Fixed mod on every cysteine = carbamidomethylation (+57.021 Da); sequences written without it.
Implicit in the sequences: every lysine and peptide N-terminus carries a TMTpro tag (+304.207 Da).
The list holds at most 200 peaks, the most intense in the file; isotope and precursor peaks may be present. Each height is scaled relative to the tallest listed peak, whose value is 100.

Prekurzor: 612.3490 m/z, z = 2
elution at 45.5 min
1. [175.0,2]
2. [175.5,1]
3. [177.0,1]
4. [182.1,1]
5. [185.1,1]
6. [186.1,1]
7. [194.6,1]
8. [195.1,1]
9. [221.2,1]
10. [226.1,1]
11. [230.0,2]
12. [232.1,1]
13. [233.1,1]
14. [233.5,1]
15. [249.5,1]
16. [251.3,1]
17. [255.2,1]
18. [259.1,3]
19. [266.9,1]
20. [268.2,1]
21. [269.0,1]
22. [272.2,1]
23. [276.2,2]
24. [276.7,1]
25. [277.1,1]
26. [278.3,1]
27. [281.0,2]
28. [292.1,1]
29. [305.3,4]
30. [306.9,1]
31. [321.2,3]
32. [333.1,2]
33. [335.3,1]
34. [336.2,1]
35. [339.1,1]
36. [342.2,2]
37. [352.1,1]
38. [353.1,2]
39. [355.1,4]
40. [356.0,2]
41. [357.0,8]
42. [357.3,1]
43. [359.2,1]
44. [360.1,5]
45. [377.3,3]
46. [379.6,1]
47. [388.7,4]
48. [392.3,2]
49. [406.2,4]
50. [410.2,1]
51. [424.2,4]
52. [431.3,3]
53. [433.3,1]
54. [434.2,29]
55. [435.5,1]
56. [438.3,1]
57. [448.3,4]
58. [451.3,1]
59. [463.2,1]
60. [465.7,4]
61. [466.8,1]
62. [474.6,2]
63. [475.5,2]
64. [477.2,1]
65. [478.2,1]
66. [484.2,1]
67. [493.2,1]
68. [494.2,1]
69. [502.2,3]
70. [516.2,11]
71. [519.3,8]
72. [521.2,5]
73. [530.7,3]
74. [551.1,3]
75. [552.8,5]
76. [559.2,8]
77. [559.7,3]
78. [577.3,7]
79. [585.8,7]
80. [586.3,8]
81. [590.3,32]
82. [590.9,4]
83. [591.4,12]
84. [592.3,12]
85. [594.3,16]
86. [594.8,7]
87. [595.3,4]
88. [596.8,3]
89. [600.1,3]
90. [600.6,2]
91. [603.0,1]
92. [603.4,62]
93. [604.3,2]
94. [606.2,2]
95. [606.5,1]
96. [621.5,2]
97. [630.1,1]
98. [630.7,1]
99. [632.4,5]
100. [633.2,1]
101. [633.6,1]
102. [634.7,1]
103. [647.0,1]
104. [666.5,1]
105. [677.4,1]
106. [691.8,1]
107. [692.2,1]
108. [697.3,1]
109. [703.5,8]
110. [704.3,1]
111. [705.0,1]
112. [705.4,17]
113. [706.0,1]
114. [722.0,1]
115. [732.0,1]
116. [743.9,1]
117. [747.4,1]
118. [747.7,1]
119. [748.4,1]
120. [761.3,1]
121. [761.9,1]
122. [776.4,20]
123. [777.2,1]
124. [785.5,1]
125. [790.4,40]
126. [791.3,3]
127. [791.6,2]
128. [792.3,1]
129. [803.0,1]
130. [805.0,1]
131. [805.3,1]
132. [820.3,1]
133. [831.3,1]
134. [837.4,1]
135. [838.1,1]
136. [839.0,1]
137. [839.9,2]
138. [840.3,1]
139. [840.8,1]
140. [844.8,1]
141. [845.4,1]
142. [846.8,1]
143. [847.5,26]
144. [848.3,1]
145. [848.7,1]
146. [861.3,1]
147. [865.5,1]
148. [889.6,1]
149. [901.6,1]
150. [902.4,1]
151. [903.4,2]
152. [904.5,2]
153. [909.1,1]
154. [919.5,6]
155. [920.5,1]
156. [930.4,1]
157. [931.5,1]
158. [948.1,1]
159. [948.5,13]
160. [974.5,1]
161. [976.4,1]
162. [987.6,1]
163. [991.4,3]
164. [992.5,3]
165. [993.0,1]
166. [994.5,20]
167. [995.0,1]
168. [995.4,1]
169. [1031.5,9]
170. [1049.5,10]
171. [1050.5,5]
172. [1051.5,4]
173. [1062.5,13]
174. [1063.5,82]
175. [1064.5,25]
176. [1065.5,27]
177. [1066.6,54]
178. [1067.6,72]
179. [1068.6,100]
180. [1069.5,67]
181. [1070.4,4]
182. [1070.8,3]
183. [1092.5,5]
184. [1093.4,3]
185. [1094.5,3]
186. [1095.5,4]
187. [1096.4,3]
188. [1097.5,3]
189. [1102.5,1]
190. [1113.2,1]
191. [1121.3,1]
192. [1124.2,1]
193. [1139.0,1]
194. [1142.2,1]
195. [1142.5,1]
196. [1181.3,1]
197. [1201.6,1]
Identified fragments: 276.2 -> y2 | 377.3 -> y3 | 448.3 -> y4 | 519.3 -> y5 | 632.4 -> y6 | 703.5 -> y7 | 790.4 -> y8 | 434.2 -> b1 | 521.2 -> b2 | 592.3 -> b3 | 705.4 -> b4 | 776.4 -> b5 | 847.5 -> b6 | 948.5 -> b7 | 1049.5 -> b8 | 259.1 -> y2-NH3 | 360.1 -> y3-NH3 | 431.3 -> y4-NH3 | 502.2 -> y5-NH3 | 1031.5 -> b8-H2O | 406.2 -> a1 | 603.4 -> parent-H2O^2 | 633.2 -> y6+i | 704.3 -> y7+i | 791.3 -> y8+i | 848.3 -> b6+i | 1050.5 -> b8+i
Peptide call: ESALAATTR
Reliability: very high
Modifications: only the fixed ones; Molecular formula: C45[13C]7H91N13[15N]2O18; Calculated monoisotopic mass: 1222.6842 Da; Mass error: -0.6 ppm; Share of listed intensity explained: 28%; From protein: Glutamate--cysteine ligase (KY5_1104c, A0A291Q3E0); Position in protein: 471-479; Residues whose order the peaks leave open: none

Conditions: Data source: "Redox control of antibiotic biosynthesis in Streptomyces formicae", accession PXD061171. Sample organism: Streptomyces formicae. Sample details: material: whole-cell biomass; medium: SFM agar; time: 5 days growth. Protein digestion was performed with trypsin. Fragmentation was carried out by CID, with Orbitrap Eclipse as the instrument. Fragment m/z values are accurate only to about 0.5.